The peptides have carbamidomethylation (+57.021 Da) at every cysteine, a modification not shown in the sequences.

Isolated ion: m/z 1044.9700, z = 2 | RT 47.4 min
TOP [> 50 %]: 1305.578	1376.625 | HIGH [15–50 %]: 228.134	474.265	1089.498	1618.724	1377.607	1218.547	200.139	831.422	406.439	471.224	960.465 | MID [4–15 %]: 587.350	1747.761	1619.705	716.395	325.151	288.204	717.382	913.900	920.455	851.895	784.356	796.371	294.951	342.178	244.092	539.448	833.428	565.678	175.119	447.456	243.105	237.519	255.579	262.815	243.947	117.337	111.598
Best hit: NLNENQASEEEDELGELR (99%)
Monoisotopic mass: 2087.9243 Da; Error: +0.5 ppm; Explained intensity: 73%; Protein: Protein phosphatase 1 regulatory subunit 1B (PPP1R1B, Q9UD71); Protein's organism: Homo sapiens; Measured neutral mass: 2087.925 Da
Marked peaks:
175.119  y_1
288.204  y_2
474.265  y_4
587.350  y_5
716.395  y_6
831.422  y_7
960.465  y_8
1089.498  y_9
1218.547  y_10
1305.578  y_11
1376.625  y_12
1618.724  y_14
1747.761  y_15
228.134  b_2
342.178  b_3
471.224  b_4
784.356  b_7
325.151  b_3-NH3
200.139  a_2
244.092  NE internal

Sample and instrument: The sample originates from Homo sapiens. The peptide ions were fragmented by HCD.